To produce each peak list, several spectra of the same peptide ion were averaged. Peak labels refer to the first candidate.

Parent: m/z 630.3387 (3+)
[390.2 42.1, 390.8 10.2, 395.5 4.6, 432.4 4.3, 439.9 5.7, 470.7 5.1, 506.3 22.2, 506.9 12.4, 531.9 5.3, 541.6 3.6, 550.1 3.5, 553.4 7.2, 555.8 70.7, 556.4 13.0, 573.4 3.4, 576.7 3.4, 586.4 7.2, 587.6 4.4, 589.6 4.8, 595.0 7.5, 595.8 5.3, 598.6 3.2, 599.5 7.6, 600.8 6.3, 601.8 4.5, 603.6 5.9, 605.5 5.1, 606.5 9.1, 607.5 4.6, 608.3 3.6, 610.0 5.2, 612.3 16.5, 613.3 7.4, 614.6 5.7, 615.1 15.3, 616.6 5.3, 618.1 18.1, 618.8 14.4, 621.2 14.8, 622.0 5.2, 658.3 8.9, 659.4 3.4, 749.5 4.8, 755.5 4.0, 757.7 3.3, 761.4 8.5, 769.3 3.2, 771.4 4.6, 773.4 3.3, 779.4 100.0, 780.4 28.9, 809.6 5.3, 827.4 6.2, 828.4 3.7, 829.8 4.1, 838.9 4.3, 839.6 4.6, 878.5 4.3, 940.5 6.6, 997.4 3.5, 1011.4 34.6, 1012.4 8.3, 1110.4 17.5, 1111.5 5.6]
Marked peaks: 779.4 is y7, 390.2 is y7²⁺, 878.5 is y8 +V, 531.9 is y10²⁺ +IA, 838.9 is y16²⁺, 827.4 is b8, 940.5 is b9 +I, 1011.4 is b10 +A, 506.3 is b10²⁺, 1110.4 is b11 +V, 555.8 is b11²⁺, 761.4 is y7-H2O, 780.4 is y7 iso1, 828.4 is b8 iso1, 1012.4 is b10 iso1, 1111.5 is b11 iso1
Ranked matches: {"VLVDTDLAIAVPEGTYGR": "fairly high"}
Formula: C84H137N21O28; Monoisotopic mass: 1887.9942 Da; Source protein: Probable deoxyuridine 5'-triphosphate nucleotidohydrolase (SPAC644.05c, Q9P6Q5)

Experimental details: Origin (species): Schizosaccharomyces pombe. Fragment ions were generated by CID. Fragment m/z values are accurate only to about 0.5.